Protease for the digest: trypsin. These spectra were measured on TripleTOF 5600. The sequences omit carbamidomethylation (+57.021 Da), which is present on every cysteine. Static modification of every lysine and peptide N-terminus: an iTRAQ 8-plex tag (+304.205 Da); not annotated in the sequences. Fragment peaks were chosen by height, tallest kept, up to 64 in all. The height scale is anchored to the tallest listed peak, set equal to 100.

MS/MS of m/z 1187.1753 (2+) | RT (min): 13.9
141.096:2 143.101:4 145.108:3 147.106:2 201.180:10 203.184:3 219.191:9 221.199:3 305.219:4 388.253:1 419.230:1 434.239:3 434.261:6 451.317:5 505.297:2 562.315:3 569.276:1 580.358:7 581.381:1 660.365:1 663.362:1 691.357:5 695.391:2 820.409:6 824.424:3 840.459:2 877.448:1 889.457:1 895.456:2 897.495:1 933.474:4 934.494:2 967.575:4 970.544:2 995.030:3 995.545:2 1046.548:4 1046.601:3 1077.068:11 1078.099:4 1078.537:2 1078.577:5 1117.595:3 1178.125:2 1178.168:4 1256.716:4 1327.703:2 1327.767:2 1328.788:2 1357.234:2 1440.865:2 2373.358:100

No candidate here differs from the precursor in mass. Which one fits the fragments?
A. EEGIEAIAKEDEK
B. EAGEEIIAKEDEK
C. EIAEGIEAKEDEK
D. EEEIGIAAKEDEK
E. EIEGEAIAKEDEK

Which one? B, EAGEEIIAKEDEK. Matched b and y ions stand at 13 for A, 17 for B, 11 for C, 11 for D and 13 for E.

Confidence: firm
Assignments:
y1 451.32
y2 580.36
y3 695.39
y4 824.42
y5 1256.72
y6 1327.77
y7 1440.87
y12++ 970.54
b1 434.26
b2 505.30
b3 562.32
b4 691.36
b5 820.41
b6 933.47
b7 1046.55
b8 1117.60
b11++ 897.50
a4 663.36
precursor-H2O++ 1178.17